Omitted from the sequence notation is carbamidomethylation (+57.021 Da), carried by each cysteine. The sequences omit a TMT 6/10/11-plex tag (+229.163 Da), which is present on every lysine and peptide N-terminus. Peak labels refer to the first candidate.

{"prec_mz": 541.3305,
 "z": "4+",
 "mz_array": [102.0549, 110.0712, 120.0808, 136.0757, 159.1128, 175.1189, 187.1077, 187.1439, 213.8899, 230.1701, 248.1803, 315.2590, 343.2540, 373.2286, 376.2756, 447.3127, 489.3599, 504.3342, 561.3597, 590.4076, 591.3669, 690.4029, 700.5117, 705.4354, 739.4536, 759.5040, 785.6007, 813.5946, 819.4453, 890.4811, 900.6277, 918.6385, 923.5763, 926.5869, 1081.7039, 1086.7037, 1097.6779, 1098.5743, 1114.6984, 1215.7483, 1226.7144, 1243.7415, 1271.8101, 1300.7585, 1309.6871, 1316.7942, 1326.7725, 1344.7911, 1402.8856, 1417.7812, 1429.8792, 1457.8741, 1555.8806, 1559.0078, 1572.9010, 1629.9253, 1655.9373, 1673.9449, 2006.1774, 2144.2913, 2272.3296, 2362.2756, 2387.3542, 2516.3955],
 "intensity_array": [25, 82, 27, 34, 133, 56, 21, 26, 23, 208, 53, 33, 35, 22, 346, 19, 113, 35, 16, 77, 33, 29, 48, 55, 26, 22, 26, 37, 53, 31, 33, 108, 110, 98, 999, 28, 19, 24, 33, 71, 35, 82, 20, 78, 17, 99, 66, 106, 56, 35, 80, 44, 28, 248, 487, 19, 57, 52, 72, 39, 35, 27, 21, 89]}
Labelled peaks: 376.2756 (y1 +K) | 489.3599 (y2 +I) | 590.4076 (y3 +T) | 705.4354 (y4 +D) | 343.2540 (b1 +L) | 700.5117 (b2 +K) | 1114.6984 (b5 +REE) | 1243.7415 (b6 +E) | 1344.7911 (b7 +T) | 1457.8741 (b8 +L) | 1572.9010 (b9 +D) | 1673.9449 (b10 +T) | 1097.6779 (b5-NH3) | 1226.7144 (b6-NH3) | 1326.7725 (b7-H2O) | 1555.8806 (b9-NH3) | 1655.9373 (b10-H2O) | 315.2590 (a1) | 1086.7037 (a5) | 1215.7483 (a6) | 1316.7942 (a7) | 1429.8792 (a8) | 102.0549 (imm(E)) | 230.1701 (cleaved tag)
Candidates, best first:
* LKREEETLDTIK (99%)
Mods: only the fixed ones | Chemical formula: C87[13C]12H171N20[15N]3O29 | Calculated mass: 2161.2927 Da | Error: +0.1 ppm | Share of listed intensity explained: 43% | Bond coverage: 9 of 11 | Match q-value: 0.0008 | Precursor neutral mass: 2161.293 Da

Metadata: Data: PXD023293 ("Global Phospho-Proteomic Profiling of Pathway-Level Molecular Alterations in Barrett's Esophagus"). Source organism: Homo sapiens. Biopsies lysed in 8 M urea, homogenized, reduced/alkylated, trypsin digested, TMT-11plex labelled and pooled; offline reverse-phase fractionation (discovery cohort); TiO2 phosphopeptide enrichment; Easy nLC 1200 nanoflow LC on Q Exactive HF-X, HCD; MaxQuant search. Digested with trypsin. Measurements were performed with Q Exactive HF-X as the instrument. The software merged each recognised isotope cluster into one peak at charge 1.